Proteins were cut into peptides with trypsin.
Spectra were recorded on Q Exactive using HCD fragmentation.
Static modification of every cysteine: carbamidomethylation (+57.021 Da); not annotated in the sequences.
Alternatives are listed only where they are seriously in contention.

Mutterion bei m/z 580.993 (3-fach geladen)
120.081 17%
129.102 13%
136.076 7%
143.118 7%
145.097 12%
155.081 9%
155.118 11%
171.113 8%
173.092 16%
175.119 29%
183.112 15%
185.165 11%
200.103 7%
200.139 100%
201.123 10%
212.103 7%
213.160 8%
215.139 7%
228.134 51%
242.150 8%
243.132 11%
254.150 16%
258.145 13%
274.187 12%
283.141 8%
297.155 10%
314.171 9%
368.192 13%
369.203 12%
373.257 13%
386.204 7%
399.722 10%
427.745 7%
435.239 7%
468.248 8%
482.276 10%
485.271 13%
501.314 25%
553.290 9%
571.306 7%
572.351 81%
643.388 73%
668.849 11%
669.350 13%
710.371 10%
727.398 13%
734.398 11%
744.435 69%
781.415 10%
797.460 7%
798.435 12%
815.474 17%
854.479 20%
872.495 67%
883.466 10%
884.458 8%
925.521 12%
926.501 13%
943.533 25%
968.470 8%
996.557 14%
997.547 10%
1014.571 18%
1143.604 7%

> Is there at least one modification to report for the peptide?
None to report.

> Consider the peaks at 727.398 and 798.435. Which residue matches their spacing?
Delta = 71.037; match: alanine (A) (residue mass 71.037).

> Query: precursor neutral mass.
1739.957 Da, obtained as 3 × (m/z − 1.00728).

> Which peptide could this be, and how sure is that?
NLSAVLEAAGATAAQVVR [confident, 99%]

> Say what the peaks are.
* 175.119 = y1 +R
* 274.187 = y2 +V
* 373.257 = y3 +V
* 501.314 = y4 +Q
* 572.351 = y5 +A
* 643.388 = y6 +A
* 744.435 = y7 +T
* 815.474 = y8 +A
* 872.495 = y9 +G
* 943.533 = y10 +A
* 1014.571 = y11 +A
* 1143.604 = y12 +E
* 228.134 = b2 +NL
* 386.204 = b4 +SA
* 485.271 = b5 +V
* 727.398 = b7 +LE
* 798.435 = b8 +A
* 926.501 = b10 +AG
* 797.460 = y8-18
* 854.479 = y9-18
* 427.745 = y9-18^2+
* 925.521 = y10-18
* 996.557 = y11-18
* 297.155 = b3-18
* 368.192 = b4-18
* 468.248 = b5-17
* 710.371 = b7-17
* 781.415 = b8-17
* 200.139 = a2
* 143.118 = internal-AV-28
* 145.097 = internal-AT-28
* 155.081 = internal-AT-18
* 171.113 = internal-AV
* 173.092 = internal-AT
* 183.112 = internal-LS-18
* 185.165 = internal-VL-28
* 200.103 = internal-AQ
* 201.123 = internal-LS
* 213.160 = internal-VL
* 215.139 = internal-LE-28
* 243.132 = internal-LE
* 258.145 = internal-SAV
* 314.171 = internal-LEA